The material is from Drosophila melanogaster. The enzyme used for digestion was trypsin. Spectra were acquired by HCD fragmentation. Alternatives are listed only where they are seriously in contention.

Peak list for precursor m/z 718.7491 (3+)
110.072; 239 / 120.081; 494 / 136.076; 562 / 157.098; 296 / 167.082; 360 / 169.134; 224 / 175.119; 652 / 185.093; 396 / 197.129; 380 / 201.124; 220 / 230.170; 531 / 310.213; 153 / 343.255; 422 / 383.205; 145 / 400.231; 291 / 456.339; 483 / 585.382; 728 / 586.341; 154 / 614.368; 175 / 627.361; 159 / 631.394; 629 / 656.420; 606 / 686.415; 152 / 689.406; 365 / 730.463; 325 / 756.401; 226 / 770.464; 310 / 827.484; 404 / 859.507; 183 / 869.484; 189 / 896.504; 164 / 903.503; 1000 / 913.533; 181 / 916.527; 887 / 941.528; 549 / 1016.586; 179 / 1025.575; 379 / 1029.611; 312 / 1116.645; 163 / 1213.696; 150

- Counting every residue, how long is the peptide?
  The peptide has 18 residues.

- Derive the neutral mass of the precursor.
  2153.225 Da. Working: subtract the proton mass 1.00728 from the m/z, then multiply by 3.

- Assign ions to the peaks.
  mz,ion
916.527,y(8)
585.382,b(3)
175.119,y(1)
631.394,y(5)
656.420,b(4)
941.528,b(7)
230.170,whole tag
120.081,imm F
456.339,b(2)
343.255,b(1)
827.484,b(6)
185.093,internal PS
197.129,internal VP
167.082,internal PS-H2O
730.463,y(6)
1029.611,y(9)
770.464,b(5)
157.098,internal PS-CO
169.134,internal VP-CO
201.124,internal SI
859.507,y(7)
913.533,a(7)
614.368,y(5)-NH3
1116.645,y(10)
310.213,internal PVL
1213.696,y(11)

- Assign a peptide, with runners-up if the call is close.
  [TMT6plex]-LLEANGNPSIGEVPVLFR (prob. 0.90)

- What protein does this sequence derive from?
  Evolutionarily conserved signaling intermediate in Toll pathway, mitochondrial (ECSIT, Q9U6M0), residues 356 to 373.

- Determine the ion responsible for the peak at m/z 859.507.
  You are looking at y(7) at m/z 859.507, which corresponds to the last 7 residues (EVPVLFR), charge 1+.

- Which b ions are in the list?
  b1, b2, b3, b4, b5, b6 and b7.